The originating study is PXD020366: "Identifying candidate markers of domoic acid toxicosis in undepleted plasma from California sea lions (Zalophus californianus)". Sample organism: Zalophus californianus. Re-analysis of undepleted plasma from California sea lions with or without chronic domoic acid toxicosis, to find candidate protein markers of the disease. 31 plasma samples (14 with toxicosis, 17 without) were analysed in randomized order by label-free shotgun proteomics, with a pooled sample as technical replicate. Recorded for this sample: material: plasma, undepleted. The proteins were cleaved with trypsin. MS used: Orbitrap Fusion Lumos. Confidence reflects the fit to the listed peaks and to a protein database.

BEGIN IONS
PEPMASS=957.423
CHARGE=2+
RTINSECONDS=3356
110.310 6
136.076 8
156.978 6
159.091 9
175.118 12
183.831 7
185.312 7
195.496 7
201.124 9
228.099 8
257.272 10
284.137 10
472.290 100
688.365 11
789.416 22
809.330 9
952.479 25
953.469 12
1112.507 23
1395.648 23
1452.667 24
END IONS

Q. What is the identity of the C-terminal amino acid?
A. The residue is arginine (R).

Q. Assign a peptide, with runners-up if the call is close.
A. DGSTTGPWC[Carbamidomethyl]YTTDPTVR (0.99)

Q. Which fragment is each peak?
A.
175.118	y1 +R
472.290	y4 +PTV
688.365	y6 +TD
789.416	y7 +T
952.479	y8 +Y
1112.507	y9 +C[Carbamidomethyl]
1395.648	y11 +PW
1452.667	y12 +G
201.124	internal TV
809.330	internal PWC[Carbamidomethyl]YTT
136.076	imm. Y
159.091	imm. W

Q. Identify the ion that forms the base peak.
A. m/z 472.290 corresponds to y4, i.e. the last 4 residues (PTVR), charge 1+.

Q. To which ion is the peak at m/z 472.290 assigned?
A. The identity of the m/z 472.290 peak is y4: the last 4 residues (PTVR), charge 1+.